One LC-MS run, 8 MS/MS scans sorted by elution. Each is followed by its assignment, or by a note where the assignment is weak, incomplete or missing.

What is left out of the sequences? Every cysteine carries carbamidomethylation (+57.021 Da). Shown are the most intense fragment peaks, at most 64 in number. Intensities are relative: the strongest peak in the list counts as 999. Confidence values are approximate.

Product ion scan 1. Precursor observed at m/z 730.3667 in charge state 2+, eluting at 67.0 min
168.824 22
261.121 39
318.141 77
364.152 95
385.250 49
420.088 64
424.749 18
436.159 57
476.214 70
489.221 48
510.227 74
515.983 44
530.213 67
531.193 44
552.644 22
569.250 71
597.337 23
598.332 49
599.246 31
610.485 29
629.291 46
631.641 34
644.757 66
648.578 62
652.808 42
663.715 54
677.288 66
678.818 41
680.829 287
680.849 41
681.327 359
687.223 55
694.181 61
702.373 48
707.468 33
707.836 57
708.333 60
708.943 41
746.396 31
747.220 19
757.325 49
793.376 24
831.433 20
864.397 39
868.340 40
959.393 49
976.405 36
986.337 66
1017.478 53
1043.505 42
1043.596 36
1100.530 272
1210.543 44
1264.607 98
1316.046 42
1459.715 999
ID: VPYGPDSFPDPIR 99%
Theoretical neutral mass: 1458.7143 Da
Backbone bonds with an ion: 6 of 12
Measured neutral mass: 1458.719 Da
Peak assignments:
168.824 22 unassigned
261.121 39 unassigned
318.141 77 unassigned
364.152 95 unassigned
385.250 49 y3
420.088 64 unassigned
424.749 18 unassigned
436.159 57 unassigned
476.214 70 unassigned
489.221 48 unassigned
510.227 74 unassigned
515.983 44 unassigned
530.213 67 unassigned
531.193 44 unassigned
552.644 22 unassigned
569.250 71 unassigned
597.337 23 y5
598.332 49 unassigned
599.246 31 unassigned
610.485 29 unassigned
629.291 46 b6
631.641 34 unassigned
644.757 66 unassigned
648.578 62 unassigned
652.808 42 unassigned
663.715 54 unassigned
677.288 66 unassigned
678.818 41 unassigned
680.829 287 y12²⁺
680.849 41 unassigned
681.327 359 y12²⁺ M+1
687.223 55 unassigned
694.181 61 unassigned
702.373 48 unassigned
707.468 33 unassigned
707.836 57 unassigned
708.333 60 unassigned
708.943 41 unassigned
746.396 31 unassigned
747.220 19 unassigned
757.325 49 unassigned
793.376 24 unassigned
831.433 20 y7
864.397 39 unassigned
868.340 40 unassigned
959.393 49 unassigned
976.405 36 unassigned
986.337 66 unassigned
1017.478 53 unassigned
1043.505 42 y9
1043.596 36 unassigned
1100.530 272 y10
1210.543 44 unassigned
1264.607 98 unassigned
1316.046 42 unassigned
1459.715 999 p

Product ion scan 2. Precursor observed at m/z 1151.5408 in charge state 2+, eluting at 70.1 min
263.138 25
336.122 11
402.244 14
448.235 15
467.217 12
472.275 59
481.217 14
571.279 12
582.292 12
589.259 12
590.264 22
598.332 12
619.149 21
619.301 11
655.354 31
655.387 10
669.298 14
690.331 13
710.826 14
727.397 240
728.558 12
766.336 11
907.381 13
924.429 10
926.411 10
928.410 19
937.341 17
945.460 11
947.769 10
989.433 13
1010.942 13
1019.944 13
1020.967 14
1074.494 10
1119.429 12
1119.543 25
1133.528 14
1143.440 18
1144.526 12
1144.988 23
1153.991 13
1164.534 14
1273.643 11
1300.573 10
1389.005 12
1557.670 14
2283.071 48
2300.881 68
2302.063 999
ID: LGIYGDM(ox)GTLTCGGYPGTPLDK 90%
Theoretical neutral mass: 2301.0657 Da
Backbone bonds with an ion: 6 of 21
Measured neutral mass: 2301.067 Da
Peak assignments:
263.138 25 unassigned
336.122 11 unassigned
402.244 14 unassigned
448.235 15 unassigned
467.217 12 unassigned
472.275 59 y4
481.217 14 unassigned
571.279 12 unassigned
582.292 12 unassigned
589.259 12 unassigned
590.264 22 unassigned
598.332 12 unassigned
619.149 21 unassigned
619.301 11 b6
655.354 31 unassigned
655.387 10 unassigned
669.298 14 unassigned
690.331 13 unassigned
710.826 14 unassigned
727.397 240 y7
728.558 12 unassigned
766.336 11 b7
907.381 13 unassigned
924.429 10 unassigned
926.411 10 unassigned
928.410 19 y18²⁺
937.341 17 unassigned
945.460 11 unassigned
947.769 10 unassigned
989.433 13 unassigned
1010.942 13 unassigned
1019.944 13 unassigned
1020.967 14 unassigned
1074.494 10 unassigned
1119.429 12 unassigned
1119.543 25 p-CH4SO²⁺
1133.528 14 unassigned
1143.440 18 unassigned
1144.526 12 unassigned
1144.988 23 unassigned
1153.991 13 unassigned
1164.534 14 y11
1273.643 11 unassigned
1300.573 10 unassigned
1389.005 12 unassigned
1557.670 14 b15-H2O
2283.071 48 unassigned
2300.881 68 unassigned
2302.063 999 p

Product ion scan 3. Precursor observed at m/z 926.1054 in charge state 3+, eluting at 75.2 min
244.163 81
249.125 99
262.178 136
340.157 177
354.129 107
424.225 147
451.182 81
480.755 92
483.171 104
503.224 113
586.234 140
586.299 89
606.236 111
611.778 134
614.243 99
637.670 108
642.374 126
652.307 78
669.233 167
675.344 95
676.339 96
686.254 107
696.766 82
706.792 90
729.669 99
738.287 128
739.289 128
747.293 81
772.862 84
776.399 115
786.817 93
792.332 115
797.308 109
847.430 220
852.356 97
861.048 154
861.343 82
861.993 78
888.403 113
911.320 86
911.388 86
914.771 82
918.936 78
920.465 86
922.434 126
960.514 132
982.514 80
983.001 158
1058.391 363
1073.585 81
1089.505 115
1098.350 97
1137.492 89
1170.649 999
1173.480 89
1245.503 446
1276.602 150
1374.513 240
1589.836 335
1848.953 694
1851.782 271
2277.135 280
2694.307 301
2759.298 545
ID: QPGGCGEQNM(ox)IGM(ox)TLPLIATHYLDK 99%
Theoretical neutral mass: 2775.3030 Da
Backbone bonds with an ion: 12 of 24
Measured neutral mass: 2775.294 Da
Peak assignments:
244.163 81 unassigned
249.125 99 unassigned
262.178 136 unassigned
340.157 177 b4
354.129 107 unassigned
424.225 147 y7²⁺
451.182 81 unassigned
480.755 92 y8²⁺
483.171 104 b5-NH3
503.224 113 QNM(ox)I internal
586.234 140 unassigned
586.299 89 unassigned
606.236 111 unassigned
611.778 134 unassigned
614.243 99 unassigned
637.670 108 unassigned
642.374 126 y11²⁺
652.307 78 unassigned
669.233 167 b7-NH3
675.344 95 y5
676.339 96 unassigned
686.254 107 b7
696.766 82 unassigned
706.792 90 unassigned
729.669 99 unassigned
738.287 128 unassigned
739.289 128 unassigned
747.293 81 unassigned
772.862 84 unassigned
776.399 115 y6
786.817 93 unassigned
792.332 115 unassigned
797.308 109 unassigned
847.430 220 y7
852.356 97 unassigned
861.048 154 unassigned
861.343 82 unassigned
861.993 78 unassigned
888.403 113 unassigned
911.320 86 b9-NH3
911.388 86 unassigned
914.771 82 unassigned
918.936 78 unassigned
920.465 86 unassigned
922.434 126 unassigned
960.514 132 y8
982.514 80 unassigned
983.001 158 unassigned
1058.391 363 unassigned
1073.585 81 y9
1089.505 115 unassigned
1098.350 97 unassigned
1137.492 89 unassigned
1170.649 999 y10
1173.480 89 unassigned
1245.503 446 b12
1276.602 150 unassigned
1374.513 240 b13-H2O
1589.836 335 unassigned
1848.953 694 y16
1851.782 271 unassigned
2277.135 280 y20
2694.307 301 unassigned
2759.298 545 unassigned

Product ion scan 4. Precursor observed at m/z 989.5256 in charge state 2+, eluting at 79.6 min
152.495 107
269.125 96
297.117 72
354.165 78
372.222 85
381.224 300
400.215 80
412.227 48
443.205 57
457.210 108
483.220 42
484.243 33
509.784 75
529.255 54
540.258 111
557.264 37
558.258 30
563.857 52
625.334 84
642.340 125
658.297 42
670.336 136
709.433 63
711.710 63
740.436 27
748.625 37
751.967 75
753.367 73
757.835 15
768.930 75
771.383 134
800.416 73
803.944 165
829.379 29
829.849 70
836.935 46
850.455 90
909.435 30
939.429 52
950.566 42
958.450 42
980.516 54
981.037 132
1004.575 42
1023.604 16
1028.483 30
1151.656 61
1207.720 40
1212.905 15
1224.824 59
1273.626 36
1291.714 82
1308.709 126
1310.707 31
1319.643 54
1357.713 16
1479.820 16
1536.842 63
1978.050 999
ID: ELEAGGLTGEALETILPHK 90%
Theoretical neutral mass: 1977.0419 Da
Backbone bonds with an ion: 7 of 18
Measured neutral mass: 1977.037 Da
Peak assignments:
152.495 107 unassigned
269.125 96 unassigned
297.117 72 unassigned
354.165 78 b3-H2O
372.222 85 unassigned
381.224 300 y3
400.215 80 unassigned
412.227 48 unassigned
443.205 57 b4
457.210 108 unassigned
483.220 42 unassigned
484.243 33 unassigned
509.784 75 unassigned
529.255 54 a6
540.258 111 unassigned
557.264 37 b6
558.258 30 unassigned
563.857 52 unassigned
625.334 84 unassigned
642.340 125 a7
658.297 42 unassigned
670.336 136 b7
709.433 63 unassigned
711.710 63 unassigned
740.436 27 unassigned
748.625 37 unassigned
751.967 75 unassigned
753.367 73 b8-H2O
757.835 15 unassigned
768.930 75 unassigned
771.383 134 b8
800.416 73 unassigned
803.944 165 y16²⁺
829.379 29 unassigned
829.849 70 unassigned
836.935 46 unassigned
850.455 90 unassigned
909.435 30 unassigned
939.429 52 b10-H2O
950.566 42 y8
958.450 42 unassigned
980.516 54 p-H2O²⁺
981.037 132 unassigned
1004.575 42 y9-NH3
1023.604 16 unassigned
1028.483 30 b11
1151.656 61 unassigned
1207.720 40 unassigned
1212.905 15 unassigned
1224.824 59 unassigned
1273.626 36 unassigned
1291.714 82 y12-NH3
1308.709 126 y12
1310.707 31 unassigned
1319.643 54 unassigned
1357.713 16 unassigned
1479.820 16 unassigned
1536.842 63 unassigned
1978.050 999 p

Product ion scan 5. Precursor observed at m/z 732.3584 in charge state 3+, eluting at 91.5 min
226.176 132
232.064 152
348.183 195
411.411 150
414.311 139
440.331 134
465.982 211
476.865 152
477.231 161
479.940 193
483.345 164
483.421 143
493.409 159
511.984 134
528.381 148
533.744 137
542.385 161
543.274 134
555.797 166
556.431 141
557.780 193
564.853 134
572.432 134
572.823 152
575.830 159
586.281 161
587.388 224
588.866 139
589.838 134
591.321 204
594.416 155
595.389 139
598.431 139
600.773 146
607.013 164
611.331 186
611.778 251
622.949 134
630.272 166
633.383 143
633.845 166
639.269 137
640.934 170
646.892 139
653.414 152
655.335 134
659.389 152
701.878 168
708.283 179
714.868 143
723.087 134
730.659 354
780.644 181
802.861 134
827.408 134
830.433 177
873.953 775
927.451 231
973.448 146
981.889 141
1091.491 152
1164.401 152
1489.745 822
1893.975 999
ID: DDAFSGLPHLEYLFIESNK 90%
Theoretical neutral mass: 2194.0582 Da
Backbone bonds with an ion: 6 of 18
Measured neutral mass: 2194.053 Da
Peak assignments:
226.176 132 unassigned
232.064 152 unassigned
348.183 195 y3
411.411 150 unassigned
414.311 139 unassigned
440.331 134 unassigned
465.982 211 unassigned
476.865 152 unassigned
477.231 161 y4
479.940 193 unassigned
483.345 164 unassigned
483.421 143 unassigned
493.409 159 unassigned
511.984 134 unassigned
528.381 148 unassigned
533.744 137 unassigned
542.385 161 unassigned
543.274 134 unassigned
555.797 166 unassigned
556.431 141 unassigned
557.780 193 unassigned
564.853 134 unassigned
572.432 134 unassigned
572.823 152 unassigned
575.830 159 unassigned
586.281 161 unassigned
587.388 224 unassigned
588.866 139 unassigned
589.838 134 unassigned
591.321 204 unassigned
594.416 155 unassigned
595.389 139 unassigned
598.431 139 unassigned
600.773 146 unassigned
607.013 164 unassigned
611.331 186 unassigned
611.778 251 unassigned
622.949 134 unassigned
630.272 166 unassigned
633.383 143 unassigned
633.845 166 unassigned
639.269 137 unassigned
640.934 170 unassigned
646.892 139 unassigned
653.414 152 unassigned
655.335 134 unassigned
659.389 152 unassigned
701.878 168 unassigned
708.283 179 unassigned
714.868 143 unassigned
723.087 134 unassigned
730.659 354 unassigned
780.644 181 unassigned
802.861 134 unassigned
827.408 134 unassigned
830.433 177 y14²⁺
873.953 775 y15²⁺
927.451 231 unassigned
973.448 146 unassigned
981.889 141 unassigned
1091.491 152 unassigned
1164.401 152 unassigned
1489.745 822 y12
1893.975 999 y16

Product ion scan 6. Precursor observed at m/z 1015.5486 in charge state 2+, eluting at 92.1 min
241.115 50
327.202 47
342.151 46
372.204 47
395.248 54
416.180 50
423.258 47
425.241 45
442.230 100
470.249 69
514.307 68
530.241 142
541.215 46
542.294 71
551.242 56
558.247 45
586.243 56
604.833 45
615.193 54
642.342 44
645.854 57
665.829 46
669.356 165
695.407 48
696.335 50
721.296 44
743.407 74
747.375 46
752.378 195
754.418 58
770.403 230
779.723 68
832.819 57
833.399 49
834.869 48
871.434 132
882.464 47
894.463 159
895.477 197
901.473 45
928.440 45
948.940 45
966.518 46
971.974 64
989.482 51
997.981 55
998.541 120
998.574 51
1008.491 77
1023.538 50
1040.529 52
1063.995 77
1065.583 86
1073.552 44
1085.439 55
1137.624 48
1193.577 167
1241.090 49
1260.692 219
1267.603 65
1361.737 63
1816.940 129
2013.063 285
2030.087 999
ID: VIDNVQTPVGIAVDWIYK 90%
Theoretical neutral mass: 2029.0884 Da
Backbone bonds with an ion: 7 of 17
Measured neutral mass: 2029.083 Da
Peak assignments:
241.115 50 unassigned
327.202 47 unassigned
342.151 46 unassigned
372.204 47 unassigned
395.248 54 unassigned
416.180 50 unassigned
423.258 47 y3
425.241 45 unassigned
442.230 100 b4
470.249 69 unassigned
514.307 68 unassigned
530.241 142 unassigned
541.215 46 unassigned
542.294 71 unassigned
551.242 56 unassigned
558.247 45 unassigned
586.243 56 unassigned
604.833 45 unassigned
615.193 54 unassigned
642.342 44 unassigned
645.854 57 unassigned
665.829 46 unassigned
669.356 165 b6
695.407 48 unassigned
696.335 50 unassigned
721.296 44 unassigned
743.407 74 unassigned
747.375 46 unassigned
752.378 195 unassigned
754.418 58 unassigned
770.403 230 b7
779.723 68 unassigned
832.819 57 unassigned
833.399 49 unassigned
834.869 48 unassigned
871.434 132 unassigned
882.464 47 unassigned
894.463 159 y7
895.477 197 unassigned
901.473 45 unassigned
928.440 45 unassigned
948.940 45 unassigned
966.518 46 b9
971.974 64 unassigned
989.482 51 unassigned
997.981 55 unassigned
998.541 120 unassigned
998.574 51 unassigned
1008.491 77 unassigned
1023.538 50 b10
1040.529 52 unassigned
1063.995 77 unassigned
1065.583 86 unassigned
1073.552 44 unassigned
1085.439 55 unassigned
1137.624 48 unassigned
1193.577 167 unassigned
1241.090 49 unassigned
1260.692 219 y11
1267.603 65 unassigned
1361.737 63 y12
1816.940 129 unassigned
2013.063 285 unassigned
2030.087 999 p

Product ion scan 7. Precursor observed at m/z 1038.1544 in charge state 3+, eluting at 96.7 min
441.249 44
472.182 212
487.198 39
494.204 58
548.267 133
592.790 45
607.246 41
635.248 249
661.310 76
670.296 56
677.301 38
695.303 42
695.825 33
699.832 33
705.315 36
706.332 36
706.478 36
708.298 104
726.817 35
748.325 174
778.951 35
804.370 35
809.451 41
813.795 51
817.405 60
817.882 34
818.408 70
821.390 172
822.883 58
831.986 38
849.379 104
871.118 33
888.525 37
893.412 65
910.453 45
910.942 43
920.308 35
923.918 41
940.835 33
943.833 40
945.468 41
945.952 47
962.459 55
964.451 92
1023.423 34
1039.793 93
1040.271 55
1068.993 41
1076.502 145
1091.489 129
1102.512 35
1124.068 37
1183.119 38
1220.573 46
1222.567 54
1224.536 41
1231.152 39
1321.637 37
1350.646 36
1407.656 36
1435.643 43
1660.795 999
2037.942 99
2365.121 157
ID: (ac)-AWDGYITNLM(ox)AGTPPFVQEAAICGSEAGK 90%
Theoretical neutral mass: 3111.4318 Da
Backbone bonds with an ion: 11 of 28
Measured neutral mass: 3111.441 Da
Peak assignments:
441.249 44 PPFV internal
472.182 212 b4
487.198 39 unassigned
494.204 58 unassigned
548.267 133 y6
592.790 45 unassigned
607.246 41 unassigned
635.248 249 b5
661.310 76 unassigned
670.296 56 unassigned
677.301 38 unassigned
695.303 42 unassigned
695.825 33 unassigned
699.832 33 unassigned
705.315 36 unassigned
706.332 36 unassigned
706.478 36 unassigned
708.298 104 y7
726.817 35 unassigned
748.325 174 b6
778.951 35 unassigned
804.370 35 y8-NH3
809.451 41 unassigned
813.795 51 unassigned
817.405 60 unassigned
817.882 34 unassigned
818.408 70 unassigned
821.390 172 y8
822.883 58 unassigned
831.986 38 unassigned
849.379 104 b7
871.118 33 unassigned
888.525 37 unassigned
893.412 65 unassigned
910.453 45 unassigned
910.942 43 unassigned
920.308 35 unassigned
923.918 41 unassigned
940.835 33 unassigned
943.833 40 unassigned
945.468 41 y19²⁺
945.952 47 unassigned
962.459 55 unassigned
964.451 92 unassigned
1023.423 34 unassigned
1039.793 93 unassigned
1040.271 55 unassigned
1068.993 41 unassigned
1076.502 145 b9
1091.489 129 unassigned
1102.512 35 unassigned
1124.068 37 unassigned
1183.119 38 unassigned
1220.573 46 y12
1222.567 54 unassigned
1224.536 41 unassigned
1231.152 39 unassigned
1321.637 37 unassigned
1350.646 36 unassigned
1407.656 36 unassigned
1435.643 43 b13-NH3
1660.795 999 y16
2037.942 99 unassigned
2365.121 157 y23

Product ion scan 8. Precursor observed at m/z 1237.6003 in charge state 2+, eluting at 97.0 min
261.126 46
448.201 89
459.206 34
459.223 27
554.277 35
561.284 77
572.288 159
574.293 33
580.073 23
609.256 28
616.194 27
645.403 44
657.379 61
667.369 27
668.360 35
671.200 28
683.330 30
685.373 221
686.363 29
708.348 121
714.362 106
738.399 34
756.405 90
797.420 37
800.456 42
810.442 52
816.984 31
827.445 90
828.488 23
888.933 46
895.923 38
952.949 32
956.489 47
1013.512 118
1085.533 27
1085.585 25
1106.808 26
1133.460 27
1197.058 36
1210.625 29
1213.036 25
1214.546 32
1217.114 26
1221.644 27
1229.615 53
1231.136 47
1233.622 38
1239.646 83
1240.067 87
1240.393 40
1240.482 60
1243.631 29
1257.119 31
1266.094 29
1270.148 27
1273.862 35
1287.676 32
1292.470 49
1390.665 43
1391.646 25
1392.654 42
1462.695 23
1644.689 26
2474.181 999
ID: TLDELIAAGEAGTYDFVFIDADK 80%; else TLDELLAAGEAGTYDFVFIDADK 10%
Measured neutral mass: 2473.186 Da
Peak assignments under the best match:
261.126 46 unassigned
448.201 89 y4
459.206 34 b4
459.223 27 unassigned
554.277 35 b5-H2O
561.284 77 y5
572.288 159 b5
574.293 33 unassigned
580.073 23 unassigned
609.256 28 unassigned
616.194 27 unassigned
645.403 44 unassigned
657.379 61 a6
667.369 27 b6-H2O
668.360 35 unassigned
671.200 28 unassigned
683.330 30 unassigned
685.373 221 b6
686.363 29 unassigned
708.348 121 y6
714.362 106 unassigned
738.399 34 b7-H2O
756.405 90 b7
797.420 37 unassigned
800.456 42 unassigned
810.442 52 unassigned
816.984 31 unassigned
827.445 90 b8
828.488 23 unassigned
888.933 46 unassigned
895.923 38 unassigned
952.949 32 unassigned
956.489 47 unassigned
1013.512 118 b10
1085.533 27 unassigned
1085.585 25 unassigned
1106.808 26 unassigned
1133.460 27 unassigned
1197.058 36 unassigned
1210.625 29 unassigned
1213.036 25 unassigned
1214.546 32 unassigned
1217.114 26 unassigned
1221.644 27 unassigned
1229.615 53 unassigned
1231.136 47 unassigned
1233.622 38 unassigned
1239.646 83 unassigned
1240.067 87 unassigned
1240.393 40 unassigned
1240.482 60 unassigned
1243.631 29 unassigned
1257.119 31 unassigned
1266.094 29 unassigned
1270.148 27 unassigned
1273.862 35 unassigned
1287.676 32 unassigned
1292.470 49 unassigned
1390.665 43 unassigned
1391.646 25 unassigned
1392.654 42 unassigned
1462.695 23 unassigned
1644.689 26 unassigned
2474.181 999 p

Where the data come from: Digestion protease: trypsin. Instrument for these spectra: timsTOF Pro.